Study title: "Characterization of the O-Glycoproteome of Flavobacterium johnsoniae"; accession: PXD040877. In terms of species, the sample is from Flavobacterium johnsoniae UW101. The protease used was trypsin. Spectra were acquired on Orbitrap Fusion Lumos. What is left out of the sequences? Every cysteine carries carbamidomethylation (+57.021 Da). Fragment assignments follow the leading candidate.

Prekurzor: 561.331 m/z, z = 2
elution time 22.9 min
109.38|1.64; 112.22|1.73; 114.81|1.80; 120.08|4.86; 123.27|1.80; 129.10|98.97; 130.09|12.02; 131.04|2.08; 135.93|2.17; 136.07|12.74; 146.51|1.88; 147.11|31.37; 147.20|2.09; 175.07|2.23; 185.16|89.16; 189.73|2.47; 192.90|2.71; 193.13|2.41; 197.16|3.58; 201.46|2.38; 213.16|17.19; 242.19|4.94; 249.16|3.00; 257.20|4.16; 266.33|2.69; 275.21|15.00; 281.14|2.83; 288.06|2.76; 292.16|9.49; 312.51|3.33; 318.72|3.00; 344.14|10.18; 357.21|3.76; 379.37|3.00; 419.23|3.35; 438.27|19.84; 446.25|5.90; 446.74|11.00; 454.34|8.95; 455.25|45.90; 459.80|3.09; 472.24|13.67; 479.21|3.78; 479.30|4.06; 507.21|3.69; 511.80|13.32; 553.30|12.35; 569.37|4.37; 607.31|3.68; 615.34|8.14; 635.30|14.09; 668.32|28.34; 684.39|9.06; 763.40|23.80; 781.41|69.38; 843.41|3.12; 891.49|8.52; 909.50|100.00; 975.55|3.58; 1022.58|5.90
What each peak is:
147.11,y1
275.21,y2
438.27,y3
553.30,y4
668.32,y5
781.41,y6
909.50,y7
455.25,y7 2+
1022.58,y8
511.80,y8 2+
213.16,b2
454.34,b4
569.37,b5
684.39,b6
975.55,b8
129.10,y1-H2O
130.09,y1-NH3
257.20,y2-H2O
763.40,y6-H2O
891.49,y7-H2O
446.25,y7-H2O 2+
446.74,y7-NH3 2+
185.16,a2
242.19,internal-IK
292.16,internal-YK
344.14,internal-IDD
357.21,internal-KID
472.24,internal-KIDD
507.21,internal-IDDY
136.07,imm(Y)
Peptide candidates:
1. VIKIDDYKK	99%
Molecular formula: C52H88N12O15 | Monoisotopic mass: 1120.6492 Da | Explained intensity: 87% | Bonds covered: 8 of 8 | Species: Flavobacterium johnsoniae | Measured neutral mass: 1120.647 Da